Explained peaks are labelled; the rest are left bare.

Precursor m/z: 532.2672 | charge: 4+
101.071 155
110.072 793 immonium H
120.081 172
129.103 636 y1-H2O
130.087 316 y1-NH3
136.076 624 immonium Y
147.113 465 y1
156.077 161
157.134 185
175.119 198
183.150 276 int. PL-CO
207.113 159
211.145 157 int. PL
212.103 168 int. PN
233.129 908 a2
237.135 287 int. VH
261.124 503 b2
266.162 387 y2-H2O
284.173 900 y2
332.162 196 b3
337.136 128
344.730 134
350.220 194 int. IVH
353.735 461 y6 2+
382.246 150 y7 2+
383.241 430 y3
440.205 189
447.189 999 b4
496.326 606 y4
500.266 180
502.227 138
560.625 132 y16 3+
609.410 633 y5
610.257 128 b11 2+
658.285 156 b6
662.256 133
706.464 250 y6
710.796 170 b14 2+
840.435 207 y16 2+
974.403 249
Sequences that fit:
1. PYADPNTC(cam)KGDSGGPLIVHK 90%
Modified residues: carbamidomethylation on C8
Chemical formula: C92H144N26O30S
Theoretical neutral mass: 2125.0262 Da
Share of listed intensity explained: 84%
Bond coverage: 12 of 19
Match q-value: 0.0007
Measured neutral mass: 2125.040 Da
Cleavage: one end was not made by the enzyme
Residues the ladder does not order: P1-Y2, P5-N6, T7-D11, S12-G13

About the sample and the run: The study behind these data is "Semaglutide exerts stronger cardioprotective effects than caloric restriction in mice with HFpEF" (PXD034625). Organism of origin: Mus musculus. Conditions of this sample: material: blood plasma. The digesting enzyme was trypsin. Fragmented using HCD.